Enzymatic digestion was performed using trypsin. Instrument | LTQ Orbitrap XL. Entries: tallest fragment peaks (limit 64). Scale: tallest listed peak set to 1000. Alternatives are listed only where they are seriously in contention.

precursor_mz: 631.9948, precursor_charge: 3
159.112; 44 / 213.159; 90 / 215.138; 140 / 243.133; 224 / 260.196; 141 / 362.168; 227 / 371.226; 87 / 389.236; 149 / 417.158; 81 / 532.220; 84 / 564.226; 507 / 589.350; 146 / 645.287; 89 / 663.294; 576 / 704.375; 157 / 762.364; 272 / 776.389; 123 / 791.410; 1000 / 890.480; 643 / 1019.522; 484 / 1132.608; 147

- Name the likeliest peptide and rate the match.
  VSDDFVVLEVSDTVELK
Probability: 0.99

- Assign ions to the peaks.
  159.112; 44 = a2 / 213.159; 90 = VL internal / 215.138; 140 = LE-CO internal / 243.133; 224 = LE internal / 260.196; 141 = y2 / 362.168; 227 = DFV internal / 371.226; 87 = y3-H2O / 389.236; 149 = y3 / 417.158; 81 = b4 / 532.220; 84 = ? / 564.226; 507 = b5 / 589.350; 146 = y5 / 645.287; 89 = b6-H2O / 663.294; 576 = b6 / 704.375; 157 = y6 / 762.364; 272 = b7 / 776.389; 123 = ? / 791.410; 1000 = y7 / 890.480; 643 = y8 / 1019.522; 484 = y9 / 1132.608; 147 = y10

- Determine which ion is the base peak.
  m/z 791.410 is y7: the last 7 residues (SDTVELK), charge 1+.

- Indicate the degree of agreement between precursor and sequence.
  Theoretical m/z 631.9946; mass error +0.4 ppm.

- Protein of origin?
  Sec translocon accessory complex subunit YajC (yajC, Q88PL6), residues 77 to 93.

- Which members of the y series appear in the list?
  y2, y3, y5, y6, y7, y8, y9 and y10.